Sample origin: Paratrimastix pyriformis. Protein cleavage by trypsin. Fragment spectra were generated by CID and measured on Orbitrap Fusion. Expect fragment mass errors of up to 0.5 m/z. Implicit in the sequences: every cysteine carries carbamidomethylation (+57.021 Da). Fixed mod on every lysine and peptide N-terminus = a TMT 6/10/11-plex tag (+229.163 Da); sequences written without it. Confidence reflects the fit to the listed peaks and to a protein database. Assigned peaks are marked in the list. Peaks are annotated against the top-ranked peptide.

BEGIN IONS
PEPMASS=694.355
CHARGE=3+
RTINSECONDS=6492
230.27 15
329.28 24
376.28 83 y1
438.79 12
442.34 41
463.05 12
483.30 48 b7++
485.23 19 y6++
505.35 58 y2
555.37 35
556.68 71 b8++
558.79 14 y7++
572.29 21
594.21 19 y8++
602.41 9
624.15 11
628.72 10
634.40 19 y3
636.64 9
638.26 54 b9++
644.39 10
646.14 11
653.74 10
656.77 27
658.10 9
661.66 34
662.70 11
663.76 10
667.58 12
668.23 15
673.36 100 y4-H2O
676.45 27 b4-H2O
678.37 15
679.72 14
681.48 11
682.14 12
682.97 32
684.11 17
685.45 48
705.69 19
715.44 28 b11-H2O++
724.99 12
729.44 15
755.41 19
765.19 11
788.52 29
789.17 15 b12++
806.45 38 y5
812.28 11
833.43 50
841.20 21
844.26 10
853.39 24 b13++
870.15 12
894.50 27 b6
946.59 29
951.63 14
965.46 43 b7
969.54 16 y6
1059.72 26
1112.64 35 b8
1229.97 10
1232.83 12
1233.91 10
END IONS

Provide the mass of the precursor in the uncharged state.
By the relation M = (m/z − 1.00728) × 3, M is 2080.043 Da.

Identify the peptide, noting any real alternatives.
TYAESIAFYDGEEK (prob. 99%)

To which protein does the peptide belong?
Cathepsin D (PAPYR_3404, A0ABQ8US88), residues 885 to 898.

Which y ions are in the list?
y1, y2, y3, y5, y6, y7 and y8.

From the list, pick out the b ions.
b6, b7, b8, b9, b12 and b13.

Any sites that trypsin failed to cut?
The peptide contains none.